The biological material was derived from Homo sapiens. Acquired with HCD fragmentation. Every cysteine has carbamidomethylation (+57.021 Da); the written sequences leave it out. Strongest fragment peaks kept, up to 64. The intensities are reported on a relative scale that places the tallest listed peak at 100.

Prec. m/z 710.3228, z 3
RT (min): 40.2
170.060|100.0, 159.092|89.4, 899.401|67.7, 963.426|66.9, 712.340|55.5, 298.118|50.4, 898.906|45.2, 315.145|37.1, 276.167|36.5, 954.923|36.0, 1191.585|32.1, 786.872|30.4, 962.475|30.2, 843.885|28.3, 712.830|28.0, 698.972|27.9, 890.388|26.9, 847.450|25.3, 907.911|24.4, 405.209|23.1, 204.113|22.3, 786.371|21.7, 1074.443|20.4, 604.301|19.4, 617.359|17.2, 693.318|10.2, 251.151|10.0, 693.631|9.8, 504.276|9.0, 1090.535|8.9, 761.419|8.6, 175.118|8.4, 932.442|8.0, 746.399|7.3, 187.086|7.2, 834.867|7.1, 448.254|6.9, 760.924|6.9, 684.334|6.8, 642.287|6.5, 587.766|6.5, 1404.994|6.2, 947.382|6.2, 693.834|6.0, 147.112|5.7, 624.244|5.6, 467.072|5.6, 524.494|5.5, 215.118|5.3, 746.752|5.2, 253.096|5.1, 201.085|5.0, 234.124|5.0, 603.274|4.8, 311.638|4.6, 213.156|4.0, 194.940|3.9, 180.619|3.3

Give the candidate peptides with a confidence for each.
WQQDGEGHTQDTELVETR, 0.99

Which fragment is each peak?
immonium W	159.09
y1	175.12
y2	276.17
b2-NH3	298.12
b2	315.15
y3	405.21
y4	504.28
y5	617.36
y12-H2O++	684.33
y6	746.40
y14++	786.37
y14++ 13C	786.87
y15-H2O++	834.87
y15++	843.89
y7	847.45
y16-H2O++	898.91
y16-NH3++	899.40
y16++	907.91
y8	962.48
y17-NH3++	963.43
y9	1090.54
y10	1191.59